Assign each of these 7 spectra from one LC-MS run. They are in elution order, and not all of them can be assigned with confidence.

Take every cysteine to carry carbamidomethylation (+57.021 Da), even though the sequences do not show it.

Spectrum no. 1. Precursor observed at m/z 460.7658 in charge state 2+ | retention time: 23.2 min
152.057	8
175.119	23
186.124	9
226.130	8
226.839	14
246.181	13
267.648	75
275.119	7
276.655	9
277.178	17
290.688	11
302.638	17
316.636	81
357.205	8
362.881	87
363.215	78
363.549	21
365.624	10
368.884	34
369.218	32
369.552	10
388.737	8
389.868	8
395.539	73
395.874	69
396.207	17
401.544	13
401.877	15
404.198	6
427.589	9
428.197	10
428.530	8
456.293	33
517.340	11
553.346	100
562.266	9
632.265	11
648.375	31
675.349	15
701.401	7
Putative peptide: SGKMTGIVK
Estimated probability: 0.90
Next best: none found
Peak assignments:
y2 246.181
y7^2 388.737
b4 404.198
y5 517.340
b6 562.266
y6 648.375
b7 675.349

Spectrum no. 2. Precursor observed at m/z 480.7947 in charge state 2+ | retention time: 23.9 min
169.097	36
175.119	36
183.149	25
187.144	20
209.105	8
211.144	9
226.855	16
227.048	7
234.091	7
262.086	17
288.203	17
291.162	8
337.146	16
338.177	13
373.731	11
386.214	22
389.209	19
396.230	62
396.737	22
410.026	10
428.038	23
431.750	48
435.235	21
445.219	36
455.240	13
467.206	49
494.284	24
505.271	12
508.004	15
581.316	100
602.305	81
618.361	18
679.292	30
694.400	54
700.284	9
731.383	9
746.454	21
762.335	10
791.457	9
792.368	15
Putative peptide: TIKITQTR
Estimated probability: 0.90
Next best: none found
Peak assignments:
y1 175.119
a2 187.144
y6^2 373.731
y3-18 386.214
y4 505.271
y5 618.361
y6 746.454

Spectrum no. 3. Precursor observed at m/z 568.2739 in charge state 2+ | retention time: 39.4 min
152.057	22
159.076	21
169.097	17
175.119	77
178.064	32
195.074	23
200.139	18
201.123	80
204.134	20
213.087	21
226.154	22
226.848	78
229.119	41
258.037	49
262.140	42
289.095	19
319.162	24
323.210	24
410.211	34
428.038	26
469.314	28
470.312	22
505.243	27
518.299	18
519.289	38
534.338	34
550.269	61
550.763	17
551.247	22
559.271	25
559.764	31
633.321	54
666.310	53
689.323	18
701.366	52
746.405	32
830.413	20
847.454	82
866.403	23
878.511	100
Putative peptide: CQTIDTLER
Estimated probability: 0.99
Next best: none found
Peak assignments:
y1 175.119
b2 289.095
y4 518.299
p-18^2 559.271
p-17^2 559.764
y5 633.321
y6 746.405
y7 847.454

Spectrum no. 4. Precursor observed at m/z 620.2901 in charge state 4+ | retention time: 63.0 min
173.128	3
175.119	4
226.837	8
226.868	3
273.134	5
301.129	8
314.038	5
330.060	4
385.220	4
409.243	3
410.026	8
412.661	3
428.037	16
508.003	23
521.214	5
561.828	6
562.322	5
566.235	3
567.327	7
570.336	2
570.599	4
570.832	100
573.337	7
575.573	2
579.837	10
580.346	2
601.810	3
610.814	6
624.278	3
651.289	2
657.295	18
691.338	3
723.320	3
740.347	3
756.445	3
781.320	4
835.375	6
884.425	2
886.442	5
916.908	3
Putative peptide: VFTEHQPDCVMHLAAESHVDR
Estimated probability: 0.60
Next best: none of these (confidence 0.40)
Peak assignments:
y1 175.119
y8 884.425

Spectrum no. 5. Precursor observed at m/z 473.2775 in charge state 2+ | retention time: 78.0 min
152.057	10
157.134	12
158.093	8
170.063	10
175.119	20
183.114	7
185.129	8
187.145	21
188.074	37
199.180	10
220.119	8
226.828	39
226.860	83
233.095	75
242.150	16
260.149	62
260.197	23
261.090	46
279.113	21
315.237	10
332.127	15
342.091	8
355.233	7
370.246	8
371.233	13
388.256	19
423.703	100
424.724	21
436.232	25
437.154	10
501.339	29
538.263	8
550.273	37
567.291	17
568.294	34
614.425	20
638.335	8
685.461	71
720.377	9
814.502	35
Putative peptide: MEALLQLK
Estimated probability: 0.99
Next best: none found
Peak assignments:
a2 233.095
y2 260.197
b2 261.090
b3 332.127
int LLQ 355.233
y3-18 370.246
y3-17 371.233
y3 388.256
y4 501.339
y5 614.425
y6 685.461
y7 814.502

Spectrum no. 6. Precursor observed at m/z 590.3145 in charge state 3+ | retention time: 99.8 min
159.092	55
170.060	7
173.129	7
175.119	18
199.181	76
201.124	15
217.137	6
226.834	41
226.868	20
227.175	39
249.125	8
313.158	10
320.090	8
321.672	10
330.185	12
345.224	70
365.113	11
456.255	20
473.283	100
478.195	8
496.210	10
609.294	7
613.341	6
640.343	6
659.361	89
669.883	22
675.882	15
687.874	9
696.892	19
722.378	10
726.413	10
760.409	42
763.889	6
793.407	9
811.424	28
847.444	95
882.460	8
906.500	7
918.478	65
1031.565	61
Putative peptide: LPPEREIAEMLDVTR
Estimated probability: 0.90
Next best: none found
Peak assignments:
y1 175.119
b11^2 640.343
b6 722.378
b8 906.500

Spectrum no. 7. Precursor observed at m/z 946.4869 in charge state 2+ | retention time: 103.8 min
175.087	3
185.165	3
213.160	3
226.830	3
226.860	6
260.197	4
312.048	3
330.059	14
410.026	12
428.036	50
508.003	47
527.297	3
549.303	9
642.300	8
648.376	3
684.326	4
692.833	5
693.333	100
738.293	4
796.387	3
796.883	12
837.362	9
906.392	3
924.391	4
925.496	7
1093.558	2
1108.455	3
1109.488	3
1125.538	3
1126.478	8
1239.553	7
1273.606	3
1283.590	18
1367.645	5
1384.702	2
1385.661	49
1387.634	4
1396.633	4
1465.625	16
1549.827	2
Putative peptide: AEAAPAATGGGIPGMLPWPK
Estimated probability: 0.60
Next best: none of these (confidence 0.40)
Peak assignments:
y4 527.297
y8 925.496
y16 1549.827

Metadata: The analysed material came from Escherichia coli. The study asks how the T7 phage kinase (T7K, gene 0.7) counteracts bacterial defences, using phosphoproteomics of E. coli infected with wild-type T7 and kinase mutants, other phages, or carrying defence systems. The design includes uninfected controls, kinase knockout and catalytic-dead T7 mutants, time courses, and three biological replicates per infection state. Cells were lysed in guanidinium buffer, proteins precipitated on filter plates and digested with trypsin, and phosphopeptides enriched with Fe-NTA beads. The sample: material: cells. Cleavage enzyme: trypsin. The experiment used HCD for fragmentation.